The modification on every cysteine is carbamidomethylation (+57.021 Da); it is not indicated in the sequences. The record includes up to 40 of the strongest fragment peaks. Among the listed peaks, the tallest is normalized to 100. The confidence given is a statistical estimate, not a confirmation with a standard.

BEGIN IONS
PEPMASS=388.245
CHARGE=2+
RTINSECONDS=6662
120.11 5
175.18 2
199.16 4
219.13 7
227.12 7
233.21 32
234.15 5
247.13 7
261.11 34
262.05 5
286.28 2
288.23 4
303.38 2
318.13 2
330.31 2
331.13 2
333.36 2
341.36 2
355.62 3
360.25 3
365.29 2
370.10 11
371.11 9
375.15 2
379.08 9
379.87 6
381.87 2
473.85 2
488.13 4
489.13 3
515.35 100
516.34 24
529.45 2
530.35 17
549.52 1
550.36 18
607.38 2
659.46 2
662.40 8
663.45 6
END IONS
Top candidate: LFGGLLR
Assignment confidence: probable
Modified residues: none
Formula: C37H62N10O8
Cleavages seen: 4 of 6
Residues the ladder does not order: G3-L5
Peaks accounted for:
120.11	immonium F
175.18	y1
233.21	a2
261.11	b2
288.23	y2
379.08	p-18^2
515.35	y5
516.34	y5 M+1
662.40	y6

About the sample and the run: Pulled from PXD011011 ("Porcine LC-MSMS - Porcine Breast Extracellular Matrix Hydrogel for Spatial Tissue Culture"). The sample was prepared from Sus scrofa domesticus. Sample details: material: decellularized breast fatty tissue extracellular matrix. enzyme=trypsin. Data acquired on LTQ Orbitrap Elite. Expect fragment mass errors of up to 0.5 m/z.